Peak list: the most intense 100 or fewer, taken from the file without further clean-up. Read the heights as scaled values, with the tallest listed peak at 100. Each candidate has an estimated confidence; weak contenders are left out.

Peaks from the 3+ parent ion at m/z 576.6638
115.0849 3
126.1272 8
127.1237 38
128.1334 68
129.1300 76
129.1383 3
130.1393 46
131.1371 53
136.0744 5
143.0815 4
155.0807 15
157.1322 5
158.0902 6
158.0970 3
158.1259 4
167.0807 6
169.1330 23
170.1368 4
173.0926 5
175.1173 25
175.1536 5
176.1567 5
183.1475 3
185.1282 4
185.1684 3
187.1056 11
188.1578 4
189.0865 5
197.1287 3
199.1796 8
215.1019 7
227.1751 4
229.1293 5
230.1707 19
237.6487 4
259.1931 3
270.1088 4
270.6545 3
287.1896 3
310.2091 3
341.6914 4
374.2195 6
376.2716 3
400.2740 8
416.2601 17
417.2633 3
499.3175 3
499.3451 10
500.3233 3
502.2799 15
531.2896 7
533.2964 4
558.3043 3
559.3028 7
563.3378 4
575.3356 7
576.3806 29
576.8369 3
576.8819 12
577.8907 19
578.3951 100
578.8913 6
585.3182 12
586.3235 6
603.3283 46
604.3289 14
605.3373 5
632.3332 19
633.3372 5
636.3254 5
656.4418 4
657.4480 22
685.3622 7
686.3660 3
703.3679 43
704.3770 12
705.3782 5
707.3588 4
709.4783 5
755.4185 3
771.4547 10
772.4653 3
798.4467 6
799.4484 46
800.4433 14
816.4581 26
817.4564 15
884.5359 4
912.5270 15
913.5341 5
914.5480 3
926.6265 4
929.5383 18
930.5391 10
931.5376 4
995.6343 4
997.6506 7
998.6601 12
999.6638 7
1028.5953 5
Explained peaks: 115.0849 is int. AA-CO, 126.1272 is reporter, 127.1237 is reporter, 128.1334 is reporter, 129.1300 is reporter, 129.1383 is reporter, 130.1393 is reporter, 131.1371 is reporter, 143.0815 is int. AA, 155.0807 is int. AT-H2O, 157.1322 is int. IA-CO, 158.0902 is y1-NH3, 169.1330 is int. PV-CO, 170.1368 is int. PV-CO iso1, 173.0926 is int. AT, 175.1173 is y1, 185.1282 is int. IA, 187.1056 is int. DV-CO, 197.1287 is int. PV, 199.1796 is int. LI-CO, 215.1019 is int. DV, 227.1751 is int. LI, 229.1293 is y2-NH3, 230.1707 is tag ion, 310.2091 is int. PVL, 374.2195 is b2, 416.2601 is y4, 417.2633 is y4 iso1, 502.2799 is b3, 531.2896 is y5, 563.3378 is y11++, 575.3356 is a4, 585.3182 is b4-H2O, 586.3235 is b4-H2O iso1, 603.3283 is b4, 604.3289 is b4 iso1, 605.3373 is b4 iso2, 632.3332 is y6, 633.3372 is y6 iso1, 685.3622 is y7-H2O, 686.3660 is y7-H2O iso1, 703.3679 is y7, 704.3770 is y7 iso1, 705.3782 is y7 iso2, 771.4547 is a6, 798.4467 is y8-H2O, 799.4484 is b6, 816.4581 is y8, 817.4564 is y8 iso1, 884.5359 is a7, 912.5270 is b7, 913.5341 is b7 iso1, 929.5383 is y9, 930.5391 is y9 iso1, 931.5376 is y9 iso2, 1028.5953 is y10
Best candidate: [TMT6plex]-SGQTPVLIATDVAAR (very high, 99%)
PTMs: a TMT 6/10/11-plex tag on the N-terminus | Theoretical neutral mass: 1726.9780 Da | Precursor error: -4.9 ppm | Matched intensity: 69% | Backbone bonds with an ion: 11 of 14 | Neutral mass: 1726.970 Da

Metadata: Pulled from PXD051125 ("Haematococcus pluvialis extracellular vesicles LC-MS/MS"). Sample conditions: organism: Haematococcus pluvialis; material: extracellular vesicles from culture medium; treatment: high light (350 µmol/m2/s) and sodium acetate (45 mM) stress; extract: exosome protein extraction kit, tryptic peptides; method: TMT labelling, HPLC fractionation, LC-MS/MS. Enzyme used for proteolysis: trypsin.